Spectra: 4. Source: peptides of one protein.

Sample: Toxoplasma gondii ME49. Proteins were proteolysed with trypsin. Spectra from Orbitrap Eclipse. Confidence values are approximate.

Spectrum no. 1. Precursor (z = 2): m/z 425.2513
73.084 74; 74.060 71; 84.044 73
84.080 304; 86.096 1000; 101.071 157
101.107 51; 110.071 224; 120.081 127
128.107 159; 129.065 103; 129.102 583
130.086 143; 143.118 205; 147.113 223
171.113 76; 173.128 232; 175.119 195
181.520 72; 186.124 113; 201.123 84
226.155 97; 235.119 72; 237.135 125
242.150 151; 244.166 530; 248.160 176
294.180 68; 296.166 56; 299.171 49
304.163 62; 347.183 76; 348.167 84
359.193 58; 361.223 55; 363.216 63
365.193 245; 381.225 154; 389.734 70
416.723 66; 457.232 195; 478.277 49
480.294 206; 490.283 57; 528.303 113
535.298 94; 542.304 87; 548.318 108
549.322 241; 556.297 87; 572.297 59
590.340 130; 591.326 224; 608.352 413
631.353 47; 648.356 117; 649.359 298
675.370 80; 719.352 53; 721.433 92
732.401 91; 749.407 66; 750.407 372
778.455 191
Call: AGLQVHPK - confident, 99%
Assignments: y1 147.113, y2 244.166, y3 381.225, y4 480.294, y5 608.352, y6 721.433, y6^2 361.223, y7 778.455, y7^2 389.734, b2 129.065, b3 242.150, y1-18 129.102, y1-17 130.086, y2-18 226.155, y3-18 363.216, y5-17 591.326, y5-17^2 296.166, a2 101.071, int GLQ 299.171, int QVH 365.193, int LQVH 478.277, Q-17 immonium 84.044, K-17 immonium 84.080, L/I immonium 86.096, K immonium 101.107, H immonium 110.071

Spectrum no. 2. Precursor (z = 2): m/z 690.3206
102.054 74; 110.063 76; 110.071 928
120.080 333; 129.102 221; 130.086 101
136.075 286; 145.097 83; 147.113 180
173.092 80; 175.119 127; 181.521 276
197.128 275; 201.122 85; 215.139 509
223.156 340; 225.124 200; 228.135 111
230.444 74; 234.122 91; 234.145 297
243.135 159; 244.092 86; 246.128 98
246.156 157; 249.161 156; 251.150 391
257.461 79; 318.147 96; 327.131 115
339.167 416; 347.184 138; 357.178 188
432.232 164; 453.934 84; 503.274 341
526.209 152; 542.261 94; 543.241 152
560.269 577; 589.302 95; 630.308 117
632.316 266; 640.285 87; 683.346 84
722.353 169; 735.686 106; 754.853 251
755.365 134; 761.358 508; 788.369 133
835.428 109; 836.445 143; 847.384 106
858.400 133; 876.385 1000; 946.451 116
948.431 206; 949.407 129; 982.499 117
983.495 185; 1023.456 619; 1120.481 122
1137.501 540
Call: ELNFDEEAWAR - probable, 90%
Assignments: y1 175.119, y2 246.156, y3 432.232, y4 503.274, y5 632.316, y6 761.358, y7 876.385, y8 1023.456, y9 1137.501, b2 243.135, b3 357.178, y9-17 1120.481, b2-18 225.124, b3-18 339.167, a1 102.054, a2 215.139, int LN 228.135, F immonium 120.080

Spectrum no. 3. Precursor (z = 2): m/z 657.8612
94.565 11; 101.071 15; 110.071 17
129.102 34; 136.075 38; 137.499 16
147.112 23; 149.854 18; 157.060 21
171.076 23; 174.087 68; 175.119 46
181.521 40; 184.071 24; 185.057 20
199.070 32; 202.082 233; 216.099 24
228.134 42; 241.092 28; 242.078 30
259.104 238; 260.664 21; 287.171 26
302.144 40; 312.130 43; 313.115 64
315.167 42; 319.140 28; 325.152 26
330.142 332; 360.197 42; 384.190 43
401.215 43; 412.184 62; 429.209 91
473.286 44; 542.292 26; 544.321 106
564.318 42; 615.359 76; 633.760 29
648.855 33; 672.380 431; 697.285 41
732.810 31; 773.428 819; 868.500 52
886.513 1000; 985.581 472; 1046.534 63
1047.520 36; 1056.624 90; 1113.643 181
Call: NSGAVLTGAALGGAR - confident, 99%
Assignments: y1 175.119, y4 360.197, y5 473.286, y6 544.321, y7 615.359, y8 672.380, y9 773.428, y10 886.513, y11 985.581, y12 1056.624, y13 1113.643, b2 202.082, b3 259.104, b4 330.142, b5 429.209, b6 542.292, y10-18 868.500, b2-18 184.071, b2-17 185.057, b3-18 241.092, b3-17 242.078, b4-18 312.130, b4-17 313.115, b5-17 412.184, a2 174.087, a4 302.144, a5 401.215, precursor-18^2 648.855, int SGA 216.099, int GAV 228.134, int SGAV 315.167

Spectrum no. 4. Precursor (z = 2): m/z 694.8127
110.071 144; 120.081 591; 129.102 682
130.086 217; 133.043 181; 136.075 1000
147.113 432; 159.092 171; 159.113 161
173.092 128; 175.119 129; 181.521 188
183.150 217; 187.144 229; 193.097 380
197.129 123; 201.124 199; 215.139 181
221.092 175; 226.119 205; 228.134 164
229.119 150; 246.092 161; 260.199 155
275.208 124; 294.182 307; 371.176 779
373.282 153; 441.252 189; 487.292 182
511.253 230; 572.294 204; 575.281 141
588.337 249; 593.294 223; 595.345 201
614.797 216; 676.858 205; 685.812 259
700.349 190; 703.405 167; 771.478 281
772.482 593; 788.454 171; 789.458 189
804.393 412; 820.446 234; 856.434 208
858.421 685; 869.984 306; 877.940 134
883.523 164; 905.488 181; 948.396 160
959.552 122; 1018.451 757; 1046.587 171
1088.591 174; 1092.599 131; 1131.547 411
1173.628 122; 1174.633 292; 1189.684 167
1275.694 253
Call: C[+57.0215]PLC[+57.0215]GTGAMFFK - confident, 99%
Assignments: y1 147.113, y2 294.182, y3 441.252, y4 572.294, y6 700.349, y8 858.421, y9 1018.451, y10 1131.547, y11^2 614.797, b3 371.176, y1-18 129.102, y1-17 130.086, a1 133.043, precursor-18^2 685.812, F immonium 120.081

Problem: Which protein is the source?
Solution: Apical complex lysine methyltransferase (TGME49_216080, A0A125YQK8).

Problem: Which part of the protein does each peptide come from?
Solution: NSGAVLTGAALGGAR (13-27), ELNFDEEAWAR (62-72), AGLQVHPK (406-413), CPLCGTGAMFFK (522-533).

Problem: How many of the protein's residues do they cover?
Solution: The peptides cover 46 of the 709 residues, i.e. 6%.